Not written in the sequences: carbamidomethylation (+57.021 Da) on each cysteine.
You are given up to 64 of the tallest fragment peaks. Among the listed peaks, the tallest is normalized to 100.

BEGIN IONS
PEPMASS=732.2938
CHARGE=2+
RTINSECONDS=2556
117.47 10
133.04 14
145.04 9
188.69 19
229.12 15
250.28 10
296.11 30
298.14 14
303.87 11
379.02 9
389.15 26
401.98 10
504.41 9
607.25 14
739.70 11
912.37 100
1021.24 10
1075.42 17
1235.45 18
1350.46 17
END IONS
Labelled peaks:
y9: 912.37
y10: 1075.42
y11: 1235.45
y12: 1350.46
b2: 229.12
b3: 389.15
imm C(cam): 133.04
Match: IDCYPDEHGASEA
Probability correct: 80%
Precursor neutral mass: 1462.573 Da

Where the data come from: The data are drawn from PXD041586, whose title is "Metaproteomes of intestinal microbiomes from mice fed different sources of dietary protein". Sample conditions: strain: C57BL/6J; material: feces; treatment: 20% casein protein diet. The sample was digested using trypsin. Spectra were acquired by HCD fragmentation; the instrument was Q Exactive HF.